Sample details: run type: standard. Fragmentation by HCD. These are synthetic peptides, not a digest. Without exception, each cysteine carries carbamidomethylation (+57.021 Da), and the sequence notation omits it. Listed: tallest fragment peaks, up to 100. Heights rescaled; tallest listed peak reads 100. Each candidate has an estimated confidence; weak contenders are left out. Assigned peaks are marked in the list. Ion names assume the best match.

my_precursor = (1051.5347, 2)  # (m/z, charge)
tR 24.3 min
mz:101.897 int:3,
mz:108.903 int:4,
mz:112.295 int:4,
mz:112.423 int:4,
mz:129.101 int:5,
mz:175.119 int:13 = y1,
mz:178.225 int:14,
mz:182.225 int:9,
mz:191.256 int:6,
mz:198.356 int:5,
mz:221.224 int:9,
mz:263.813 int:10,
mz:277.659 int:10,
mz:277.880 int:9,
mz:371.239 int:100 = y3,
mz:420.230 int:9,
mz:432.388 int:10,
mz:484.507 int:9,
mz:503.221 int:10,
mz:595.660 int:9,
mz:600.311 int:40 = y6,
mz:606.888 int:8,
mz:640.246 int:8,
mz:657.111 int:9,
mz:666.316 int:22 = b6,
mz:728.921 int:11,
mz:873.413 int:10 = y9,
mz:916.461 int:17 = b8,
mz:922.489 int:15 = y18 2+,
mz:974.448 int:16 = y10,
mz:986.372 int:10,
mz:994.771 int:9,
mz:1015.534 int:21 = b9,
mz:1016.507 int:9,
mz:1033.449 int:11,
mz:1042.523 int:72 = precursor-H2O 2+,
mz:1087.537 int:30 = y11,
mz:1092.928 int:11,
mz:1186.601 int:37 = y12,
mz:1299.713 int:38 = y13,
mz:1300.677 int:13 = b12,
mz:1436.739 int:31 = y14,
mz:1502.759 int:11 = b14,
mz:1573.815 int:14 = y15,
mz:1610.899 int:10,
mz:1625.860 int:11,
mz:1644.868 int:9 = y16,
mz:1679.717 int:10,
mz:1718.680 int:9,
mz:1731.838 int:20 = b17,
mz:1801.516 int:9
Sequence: EEKAAHHLVLTASDGGDPVR (99%)
Modified residues: none | Chemical formula: C89H144N28O31 | Monoisotopic mass: 2101.0552 Da | Error: -0.2 ppm | Explained intensity: 66% | Backbone bonds with an ion: 13 of 19